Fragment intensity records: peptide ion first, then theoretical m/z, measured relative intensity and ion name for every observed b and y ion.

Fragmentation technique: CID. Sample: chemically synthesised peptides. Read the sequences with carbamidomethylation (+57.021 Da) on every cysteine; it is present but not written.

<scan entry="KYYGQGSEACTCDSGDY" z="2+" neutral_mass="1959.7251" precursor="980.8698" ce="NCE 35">
<mz>1669.574 1664.632 1607.610 1520.578 1506.511 1449.489 1405.551 1321.431 1264.409 1245.521 1177.377 1144.473 1048.335 984.442 913.405 890.333 832.819 817.267 804.309 784.362 760.793 716.219 703.279 697.330 640.309 623.264 556.189 512.250 492.725 455.229 441.162 297.108 292.166</mz>
<intensity>9 2 6 21 22 4 27 25 7 43 10 67 33 17 58 100 8 40 17 18 11 24 1 8 22 11 7 6 2 13 6 1 2</intensity>
<label>"y15" "b15" "b14" "b13" "y14" "y13" "b12" "y12" "y11" "b11" "y10" "b10" "y9" "b9" "b8" "b16^2+" "b15^2+" "y7" "b14^2+" "b7" "b13^2+" "y6" "b12^2+" "b6" "b5" "b11^2+" "y5" "b4" "b9^2+" "b3" "y4" "y2" "b2"</label>
</scan>

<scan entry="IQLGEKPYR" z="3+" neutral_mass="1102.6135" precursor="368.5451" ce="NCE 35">
<mz>495.772 435.235 431.743 375.201 355.234 282.169 242.150 218.121</mz>
<intensity>18 7 100 6 2 1 13 2</intensity>
<label>"y8^2+" "y3" "y7^2+" "y6^2+" "b3" "y4^2+" "b2" "y3^2+"</label>
</scan>

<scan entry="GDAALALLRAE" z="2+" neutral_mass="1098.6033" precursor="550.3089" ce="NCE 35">
<mz>952.557 881.520 856.525 785.488 725.419 672.404 612.335 601.367 521.798 499.251 488.283 476.782 464.285 441.264 428.766 428.214 393.248 375.199 315.130 244.093 219.098</mz>
<intensity>29 100 5 15 57 50 36 37 18 29 46 21 5 51 6 27 1 72 7 3 35</intensity>
<label>"b10" "b9" "y8" "y7" "b8" "y6" "b7" "y5" "y10^2+" "b6" "y4" "b10^2+" "y9^2+" "b9^2+" "y8^2+" "b5" "y7^2+" "y3" "b4" "b3" "y2"</label>
</scan>

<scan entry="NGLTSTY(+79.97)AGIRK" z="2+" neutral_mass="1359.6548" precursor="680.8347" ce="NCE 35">
<mz>1246.619 1214.557 1189.598 1076.514 1058.455 975.466 888.350 817.313 787.386 623.813 607.782 595.302 574.283 544.357 538.760 488.237 473.235 416.298 386.203 303.214 285.156</mz>
<intensity>2 12 4 100 21 58 38 4 33 29 16 39 20 45 61 15 23 11 22 7 28</intensity>
<label>"y11" "b11" "y10" "y9" "b10" "y8" "b8" "b7" "y6" "y11^2+" "b11^2+" "y10^2+" "b6" "y5" "y9^2+" "y8^2+" "b5" "y3" "b4" "y2" "b3"</label>
</scan>